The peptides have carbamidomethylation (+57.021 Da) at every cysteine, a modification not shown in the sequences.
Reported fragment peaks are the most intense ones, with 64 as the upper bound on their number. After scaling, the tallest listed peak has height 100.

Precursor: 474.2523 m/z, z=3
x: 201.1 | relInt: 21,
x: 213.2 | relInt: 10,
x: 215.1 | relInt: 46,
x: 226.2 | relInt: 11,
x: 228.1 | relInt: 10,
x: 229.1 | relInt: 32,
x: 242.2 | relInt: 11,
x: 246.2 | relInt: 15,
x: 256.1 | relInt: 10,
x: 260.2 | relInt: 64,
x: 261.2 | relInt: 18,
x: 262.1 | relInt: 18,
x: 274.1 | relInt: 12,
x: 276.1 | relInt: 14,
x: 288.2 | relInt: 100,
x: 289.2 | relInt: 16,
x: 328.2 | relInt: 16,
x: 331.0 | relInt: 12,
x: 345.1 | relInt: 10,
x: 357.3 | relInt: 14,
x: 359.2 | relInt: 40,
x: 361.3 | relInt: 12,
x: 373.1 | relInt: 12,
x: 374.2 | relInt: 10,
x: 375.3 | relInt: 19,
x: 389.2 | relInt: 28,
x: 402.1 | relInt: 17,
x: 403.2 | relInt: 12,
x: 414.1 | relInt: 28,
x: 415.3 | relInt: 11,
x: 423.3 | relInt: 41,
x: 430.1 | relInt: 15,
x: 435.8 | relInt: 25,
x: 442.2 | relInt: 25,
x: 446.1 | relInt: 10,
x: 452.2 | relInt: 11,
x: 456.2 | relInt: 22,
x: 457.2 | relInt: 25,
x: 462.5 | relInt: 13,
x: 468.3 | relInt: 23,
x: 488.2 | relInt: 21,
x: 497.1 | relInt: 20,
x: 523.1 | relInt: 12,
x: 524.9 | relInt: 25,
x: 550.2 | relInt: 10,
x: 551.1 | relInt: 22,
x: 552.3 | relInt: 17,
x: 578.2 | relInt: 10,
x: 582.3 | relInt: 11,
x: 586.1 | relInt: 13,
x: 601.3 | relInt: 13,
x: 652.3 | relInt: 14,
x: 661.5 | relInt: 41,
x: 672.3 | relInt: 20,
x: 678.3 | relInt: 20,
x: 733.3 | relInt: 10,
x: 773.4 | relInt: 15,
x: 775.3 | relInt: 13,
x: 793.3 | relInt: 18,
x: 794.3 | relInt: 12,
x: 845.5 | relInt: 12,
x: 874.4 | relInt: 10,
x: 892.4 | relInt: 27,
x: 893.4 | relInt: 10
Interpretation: VTGDVSSPKGFQAK
Reliability: high, 95%
Competing matches: none
Mods: none
Precursor error: -0.5 ppm
Backbone bonds with an ion: 7 of 13
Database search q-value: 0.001
Source protein: Arginine biosynthesis bifunctional protein ArgJ (argJ, P36843)
Position in protein: 12-25
Taxon: Bacillus subtilis
Residues whose order the peaks leave open: V5-S6, S7-P8, G10-K14
Fragment matches:
x: 201.1 | relInt: 21 | annotation: b_2,
x: 213.2 | relInt: 10 | annotation: ?,
x: 215.1 | relInt: 46 | annotation: ?,
x: 226.2 | relInt: 11 | annotation: ?,
x: 228.1 | relInt: 10 | annotation: ?,
x: 229.1 | relInt: 32 | annotation: ?,
x: 242.2 | relInt: 11 | annotation: ?,
x: 246.2 | relInt: 15 | annotation: ?,
x: 256.1 | relInt: 10 | annotation: ?,
x: 260.2 | relInt: 64 | annotation: ?,
x: 261.2 | relInt: 18 | annotation: ?,
x: 262.1 | relInt: 18 | annotation: ?,
x: 274.1 | relInt: 12 | annotation: ?,
x: 276.1 | relInt: 14 | annotation: ?,
x: 288.2 | relInt: 100 | annotation: y_8+++,
x: 289.2 | relInt: 16 | annotation: ?,
x: 328.2 | relInt: 16 | annotation: y_3-H2O,
x: 331.0 | relInt: 12 | annotation: ?,
x: 345.1 | relInt: 10 | annotation: ?,
x: 357.3 | relInt: 14 | annotation: ?,
x: 359.2 | relInt: 40 | annotation: ?,
x: 361.3 | relInt: 12 | annotation: ?,
x: 373.1 | relInt: 12 | annotation: b_4,
x: 374.2 | relInt: 10 | annotation: ?,
x: 375.3 | relInt: 19 | annotation: ?,
x: 389.2 | relInt: 28 | annotation: ?,
x: 402.1 | relInt: 17 | annotation: ?,
x: 403.2 | relInt: 12 | annotation: ?,
x: 414.1 | relInt: 28 | annotation: ?,
x: 415.3 | relInt: 11 | annotation: ?,
x: 423.3 | relInt: 41 | annotation: ?,
x: 430.1 | relInt: 15 | annotation: ?,
x: 435.8 | relInt: 25 | annotation: ?,
x: 442.2 | relInt: 25 | annotation: ?,
x: 446.1 | relInt: 10 | annotation: ?,
x: 452.2 | relInt: 11 | annotation: ?,
x: 456.2 | relInt: 22 | annotation: ?,
x: 457.2 | relInt: 25 | annotation: ?,
x: 462.5 | relInt: 13 | annotation: ?,
x: 468.3 | relInt: 23 | annotation: ?,
x: 488.2 | relInt: 21 | annotation: ?,
x: 497.1 | relInt: 20 | annotation: ?,
x: 523.1 | relInt: 12 | annotation: ?,
x: 524.9 | relInt: 25 | annotation: y_10++,
x: 550.2 | relInt: 10 | annotation: y_5,
x: 551.1 | relInt: 22 | annotation: ?,
x: 552.3 | relInt: 17 | annotation: ?,
x: 578.2 | relInt: 10 | annotation: ?,
x: 582.3 | relInt: 11 | annotation: y_11++,
x: 586.1 | relInt: 13 | annotation: ?,
x: 601.3 | relInt: 13 | annotation: ?,
x: 652.3 | relInt: 14 | annotation: ?,
x: 661.5 | relInt: 41 | annotation: y_13++,
x: 672.3 | relInt: 20 | annotation: ?,
x: 678.3 | relInt: 20 | annotation: y_6,
x: 733.3 | relInt: 10 | annotation: ?,
x: 773.4 | relInt: 15 | annotation: ?,
x: 775.3 | relInt: 13 | annotation: ?,
x: 793.3 | relInt: 18 | annotation: ?,
x: 794.3 | relInt: 12 | annotation: ?,
x: 845.5 | relInt: 12 | annotation: ?,
x: 874.4 | relInt: 10 | annotation: ?,
x: 892.4 | relInt: 27 | annotation: ?,
x: 893.4 | relInt: 10 | annotation: ?

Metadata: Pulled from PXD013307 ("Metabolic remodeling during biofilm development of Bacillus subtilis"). Organism: Bacillus subtilis subsp. subtilis NCIB 3610 = ATCC 6051 = DSM 10. Sample conditions: strain: NCIB 3610; material: pellicle biofilm cells; time: 28 h. The digest was prepared with trypsin. For these spectra the fragmentation method was HCD. Fragment m/z values are accurate only to about 0.5.